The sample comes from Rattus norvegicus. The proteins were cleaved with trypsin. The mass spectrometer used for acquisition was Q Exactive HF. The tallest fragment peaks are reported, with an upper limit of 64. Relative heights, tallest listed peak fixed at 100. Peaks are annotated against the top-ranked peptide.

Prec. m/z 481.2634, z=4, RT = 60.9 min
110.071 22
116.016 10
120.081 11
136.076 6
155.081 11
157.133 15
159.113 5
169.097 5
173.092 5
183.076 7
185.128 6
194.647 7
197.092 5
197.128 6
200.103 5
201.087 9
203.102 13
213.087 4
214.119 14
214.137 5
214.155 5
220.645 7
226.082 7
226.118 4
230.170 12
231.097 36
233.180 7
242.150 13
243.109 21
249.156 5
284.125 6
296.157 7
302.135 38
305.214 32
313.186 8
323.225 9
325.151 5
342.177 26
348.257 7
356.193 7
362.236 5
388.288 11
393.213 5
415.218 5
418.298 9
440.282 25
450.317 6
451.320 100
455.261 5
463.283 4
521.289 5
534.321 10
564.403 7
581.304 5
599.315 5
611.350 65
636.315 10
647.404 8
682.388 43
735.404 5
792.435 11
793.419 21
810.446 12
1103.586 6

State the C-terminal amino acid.
Lysine [K].

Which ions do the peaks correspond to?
{"451.320": "y1", "611.350": "y2", "682.388": "y3", "810.446": "y4", "214.119": "b2", "342.177": "b3", "455.261": "b4", "599.315": "b6", "792.435": "y4-H2O", "793.419": "y4-NH3", "197.092": "b2-NH3", "325.151": "b3-NH3", "581.304": "b6-H2O", "284.125": "internal TEA-H2O", "302.135": "internal TEA", "313.186": "internal AIQ", "356.193": "internal NQI", "415.218": "internal TEAI", "305.214": "cleaved tag"}

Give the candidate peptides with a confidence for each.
{"VNQIGSVTEAIQAC[Carbamidomethyl]K[TMTpro]": "99%"}

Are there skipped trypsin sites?
No site was missed.

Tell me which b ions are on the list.
b2, b3, b4 and b6.

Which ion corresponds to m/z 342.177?
The signal at m/z 342.177 corresponds to b3, namely the first 3 residues (VNQ), charge 1+.